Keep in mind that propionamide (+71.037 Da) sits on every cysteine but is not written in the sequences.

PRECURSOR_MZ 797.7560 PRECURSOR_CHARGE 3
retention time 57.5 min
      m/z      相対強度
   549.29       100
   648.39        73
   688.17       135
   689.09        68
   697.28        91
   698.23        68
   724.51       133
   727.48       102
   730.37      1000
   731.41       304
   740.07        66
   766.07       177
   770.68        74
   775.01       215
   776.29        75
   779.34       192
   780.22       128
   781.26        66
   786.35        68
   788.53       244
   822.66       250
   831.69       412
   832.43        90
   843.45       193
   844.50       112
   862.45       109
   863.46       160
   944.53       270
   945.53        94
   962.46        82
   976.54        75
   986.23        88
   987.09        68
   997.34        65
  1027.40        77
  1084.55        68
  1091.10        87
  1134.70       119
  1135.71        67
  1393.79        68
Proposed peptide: KIMVTSALEVM(+15.99)DLTLPETANAK (weak, 55%); or other (weak, 45%)
Assignments: 724.51 [b13++] | 730.37 [y7] | 766.07 [b14-H2O++ or y14-NH3++] | 775.01 [b14++] | 822.66 [b15-H2O++ or y15-NH3++] | 831.69 [b15++] | 843.45 [y8] | 944.53 [y9] | 945.53 [y9 iso1] | 986.23 [b18-H2O++]

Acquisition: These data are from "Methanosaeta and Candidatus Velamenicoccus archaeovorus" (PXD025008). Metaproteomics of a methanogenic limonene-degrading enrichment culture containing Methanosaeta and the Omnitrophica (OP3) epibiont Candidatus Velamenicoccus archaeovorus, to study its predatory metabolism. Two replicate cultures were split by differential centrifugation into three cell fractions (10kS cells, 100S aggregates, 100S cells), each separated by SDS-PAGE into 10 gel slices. Sample conditions: run type: fraction series; organism: Methanosaeta and Candidatus Velamenicoccus archaeovorus (enrichment culture); material: cells; medium: methanogenic medium with limonene as carbon source; fraction: gel slice 02. The digest was prepared with trypsin. Acquisition: CID on LTQ Orbitrap Velos. Fragment tolerance: 0.5 m/z.